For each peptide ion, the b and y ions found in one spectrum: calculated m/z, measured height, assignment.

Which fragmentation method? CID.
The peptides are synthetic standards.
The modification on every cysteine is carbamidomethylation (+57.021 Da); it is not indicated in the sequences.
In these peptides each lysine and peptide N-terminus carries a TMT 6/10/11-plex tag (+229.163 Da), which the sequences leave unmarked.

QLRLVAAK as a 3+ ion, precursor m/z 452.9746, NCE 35
518.35 / 999 (y_3+)
314.21 / 848 (b_3++)
500.35 / 602 (y_7++)
376.28 / 561 (y_1+)
617.42 / 356 (y_4+)
730.50 / 301 (y_5+)
420.29 / 287 (b_5++)
358.23 / 233 (b_1+)
370.75 / 219 (b_4++)
471.31 / 219 (b_2+)
491.32 / 164 (b_7++)
455.81 / 82 (b_6++)
365.75 / 55 (y_5++)
188.64 / 27 (y_1++)
627.41 / 27 (b_3+)
740.50 / 27 (b_4+)
839.57 / 27 (b_5+)
910.60 / 27 (b_6+)
981.64 / 27 (b_7+)
259.68 / 14 (y_3++)
309.21 / 14 (y_4++)

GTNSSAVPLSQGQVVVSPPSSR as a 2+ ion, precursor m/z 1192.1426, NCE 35
1537.83 / 999 (y_15+)
846.45 / 589 (b_7+)
747.38 / 357 (b_6+)
828.46 / 161 (y_8+)
1753.96 / 161 (b_16+)
543.29 / 143 (y_5+)
630.32 / 143 (y_6+)
676.35 / 125 (b_5+)
1841.00 / 125 (b_17+)
1112.61 / 107 (y_11+)
1327.70 / 107 (y_13+)
729.39 / 89 (y_7+)
1636.90 / 89 (y_16+)
1654.90 / 89 (b_15+)
1555.83 / 71 (b_14+)
446.24 / 54 (y_4+)
1056.59 / 54 (b_9+)
1271.68 / 54 (b_11+)
1328.70 / 54 (b_12+)
1707.94 / 54 (y_17+)
589.31 / 36 (b_4+)
818.95 / 36 (y_16++)
927.53 / 36 (y_9+)
1143.62 / 36 (b_10+)
1240.66 / 36 (y_12+)
1456.76 / 36 (b_13+)
1794.97 / 36 (y_18+)
502.28 / 18 (b_3+)
943.50 / 18 (b_8+)

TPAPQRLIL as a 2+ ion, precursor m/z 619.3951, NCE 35
907.57 / 999 (y_8+)
553.85 / 320 (b_8++)
331.22 / 290 (b_1+)
499.31 / 160 (b_3+)
440.76 / 150 (b_6++)
497.31 / 130 (b_7++)
739.48 / 90 (y_6+)
596.36 / 50 (b_4+)
724.42 / 20 (b_5+)
454.29 / 10 (y_8++)
514.37 / 10 (y_4+)
810.52 / 10 (y_7+)

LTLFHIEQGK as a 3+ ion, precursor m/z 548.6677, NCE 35
690.40 / 999 (y_4+)
704.45 / 829 (b_4+)
477.80 / 629 (b_6++)
561.36 / 579 (y_3+)
433.30 / 549 (y_2+)
606.35 / 340 (b_8++)
841.51 / 280 (b_5+)
803.48 / 270 (y_5+)
542.32 / 160 (b_7++)
376.28 / 110 (y_1+)
470.77 / 110 (y_6++)
557.39 / 90 (b_3+)
544.31 / 70 (y_7++)
634.86 / 60 (b_9++)
281.18 / 30 (y_3++)
343.25 / 20 (b_1+)
444.30 / 20 (b_2+)
651.37 / 20 (y_9++)
954.60 / 20 (b_6+)

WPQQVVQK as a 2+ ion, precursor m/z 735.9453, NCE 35
1055.64 / 999 (y_7+)
416.25 / 500 (b_1+)
603.40 / 240 (y_3+)
504.33 / 180 (y_2+)
702.47 / 180 (y_4+)
376.28 / 130 (y_1+)
868.49 / 110 (b_5+)
830.53 / 100 (y_5+)
769.42 / 90 (b_4+)
967.56 / 90 (b_6+)
528.32 / 70 (y_7++)
1095.61 / 70 (b_7+)
641.36 / 40 (b_3+)
415.77 / 30 (y_5++)
958.59 / 30 (y_6+)

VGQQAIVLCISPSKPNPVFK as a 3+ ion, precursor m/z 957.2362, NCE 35
930.56 / 999 (y_6+)
925.57 / 899 (b_7+)
736.46 / 539 (y_9++)
826.50 / 529 (b_6+)
719.47 / 380 (y_4+)
376.28 / 340 (y_1+)
713.41 / 340 (b_5+)
1076.12 / 330 (b_16++)
642.38 / 300 (b_4+)
1022.61 / 270 (y_14++)
1038.65 / 260 (b_8+)
1271.23 / 260 (y_19++)
1311.77 / 260 (b_10+)
916.53 / 250 (y_12++)
1471.90 / 240 (y_9+)
1398.80 / 230 (b_11+)
523.34 / 210 (y_2+)
970.57 / 210 (b_14++)
1198.68 / 190 (b_9+)
329.24 / 180 (b_1+)
836.51 / 160 (y_11++)
1247.72 / 150 (b_19++)
1558.94 / 150 (y_10+)
833.51 / 140 (y_5+)
514.32 / 120 (b_3+)
973.07 / 120 (y_13++)
1178.69 / 120 (y_17++)
1114.67 / 110 (y_16++)
779.97 / 90 (y_10++)
1079.15 / 70 (y_15++)
1374.85 / 70 (y_8+)
1124.65 / 60 (b_17++)
1242.72 / 60 (y_18++)
1174.18 / 50 (b_18++)
1287.82 / 50 (y_7+)
1582.88 / 50 (b_13+)
687.93 / 40 (y_8++)
1019.10 / 40 (b_15++)
386.26 / 30 (b_2+)
465.78 / 30 (y_6++)
622.41 / 30 (y_3+)
1672.02 / 30 (y_11+)
1832.05 / 30 (y_12+)
1940.14 / 30 (b_14+)
1945.13 / 20 (y_13+)
360.24 / 10 (y_4++)
417.26 / 10 (y_5++)
1495.85 / 10 (b_12+)

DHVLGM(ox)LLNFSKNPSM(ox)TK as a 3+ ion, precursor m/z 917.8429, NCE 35
972.54 / 999 (b_13++)
1204.17 / 666 (y_17++)
345.20 / 333 (b_1+)
581.32 / 333 (b_3+)
694.41 / 333 (b_4+)
808.44 / 333 (y_5+)
1029.56 / 333 (y_14++)
1086.10 / 333 (y_15++)

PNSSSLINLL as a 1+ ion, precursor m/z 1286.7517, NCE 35
1155.66 / 999 (b_9+)
1042.57 / 819 (b_8+)
928.53 / 799 (b_7+)
815.45 / 619 (b_6+)
702.36 / 280 (b_5+)
615.33 / 110 (b_4+)
528.30 / 50 (b_3+)
441.27 / 30 (b_2+)
672.43 / 10 (y_6+)

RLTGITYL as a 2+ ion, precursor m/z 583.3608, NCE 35
517.81 / 999 (b_7++)
436.28 / 500 (b_6++)
509.30 / 300 (y_4+)
871.56 / 280 (b_6+)
770.51 / 210 (b_5+)
295.17 / 160 (y_2+)
386.27 / 150 (b_1+)
1034.62 / 70 (b_7+)
566.32 / 50 (y_5+)
329.22 / 40 (b_4++)
657.42 / 40 (b_4+)
396.21 / 30 (y_3+)
499.36 / 30 (b_2+)
600.40 / 10 (b_3+)
780.45 / 10 (y_7+)

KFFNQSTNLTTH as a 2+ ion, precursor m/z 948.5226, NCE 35
713.40 / 999 (b_8++)
820.46 / 932 (b_10++)
769.94 / 864 (b_9++)
870.99 / 842 (b_11++)
1538.87 / 281 (b_9+)
1639.92 / 202 (b_10+)
1123.67 / 180 (b_5+)
1425.79 / 180 (b_8+)
1740.97 / 180 (b_11+)
587.43 / 168 (b_1+)
881.56 / 123 (b_3+)
995.61 / 123 (b_4+)
1311.75 / 123 (b_7+)
656.38 / 101 (b_7++)
1210.70 / 101 (b_6+)
1309.62 / 101 (y_11+)
734.50 / 90 (b_2+)
605.85 / 79 (b_6++)
773.38 / 79 (y_7+)
358.17 / 67 (y_3+)
585.30 / 45 (y_5+)
686.35 / 45 (y_6+)
1015.48 / 45 (y_9+)
1162.55 / 45 (y_10+)
471.26 / 34 (y_4+)
901.44 / 22 (y_8+)

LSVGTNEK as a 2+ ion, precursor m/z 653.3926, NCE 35
963.53 / 999 (y_7+)
777.43 / 809 (y_5+)
430.29 / 420 (b_2+)
376.28 / 400 (y_1+)
343.25 / 390 (b_1+)
930.51 / 350 (b_7+)
876.50 / 330 (y_6+)
529.35 / 320 (b_3+)
720.41 / 160 (y_4+)
505.32 / 150 (y_2+)
619.36 / 150 (y_3+)
586.38 / 130 (b_4+)
801.47 / 130 (b_6+)
687.42 / 80 (b_5+)
482.27 / 10 (y_7++)